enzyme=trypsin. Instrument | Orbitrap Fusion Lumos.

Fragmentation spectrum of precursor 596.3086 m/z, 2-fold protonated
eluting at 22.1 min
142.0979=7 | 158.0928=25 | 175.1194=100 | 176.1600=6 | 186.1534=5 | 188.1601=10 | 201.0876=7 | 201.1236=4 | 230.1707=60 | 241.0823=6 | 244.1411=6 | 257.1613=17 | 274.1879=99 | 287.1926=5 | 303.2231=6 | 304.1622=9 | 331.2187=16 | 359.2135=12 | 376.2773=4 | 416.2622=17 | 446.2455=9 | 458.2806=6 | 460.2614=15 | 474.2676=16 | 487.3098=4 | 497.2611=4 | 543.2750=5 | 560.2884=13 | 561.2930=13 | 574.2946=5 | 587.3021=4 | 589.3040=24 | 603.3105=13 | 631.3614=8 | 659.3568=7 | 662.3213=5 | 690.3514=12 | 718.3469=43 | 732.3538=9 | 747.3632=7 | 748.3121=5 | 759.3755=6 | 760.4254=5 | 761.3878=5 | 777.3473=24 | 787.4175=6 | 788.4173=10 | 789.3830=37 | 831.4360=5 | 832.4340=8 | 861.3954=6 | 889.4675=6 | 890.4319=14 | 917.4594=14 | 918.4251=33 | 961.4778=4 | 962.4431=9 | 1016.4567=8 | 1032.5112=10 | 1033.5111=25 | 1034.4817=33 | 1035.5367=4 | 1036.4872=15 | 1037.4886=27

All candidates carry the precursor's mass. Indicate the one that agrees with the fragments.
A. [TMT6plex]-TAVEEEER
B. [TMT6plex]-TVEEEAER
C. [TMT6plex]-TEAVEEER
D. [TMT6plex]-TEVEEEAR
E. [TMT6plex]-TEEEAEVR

Selected: E, [TMT6plex]-TEEEAEVR. Matching b and y ions: 4 for A, 4 for B, 6 for C, 5 for D and 12 for E.

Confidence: near certain
Assignments:
- 158.0928: y1-NH3
- 175.1194: y1
- 201.0876: int EA
- 230.1707: cleaved tag
- 257.1613: y2-NH3
- 274.1879: y2
- 303.2231: a1
- 331.2187: b1
- 460.2614: b2
- 474.2676: y4
- 587.3021: precursor-H2O^2
- 589.3040: b3
- 603.3105: y5
- 690.3514: a4
- 718.3469: b4
- 732.3538: y6
- 761.3878: a5
- 789.3830: b5
- 861.3954: y7
- 918.4251: b6
Another precursor seems to contribute: [TMT6plex]-TDSEDLQR (2+, m/z 596.81): y3 416.2622, b2 446.2455, b4 662.3213, y6 747.3632, b5 777.3473, b6 890.4319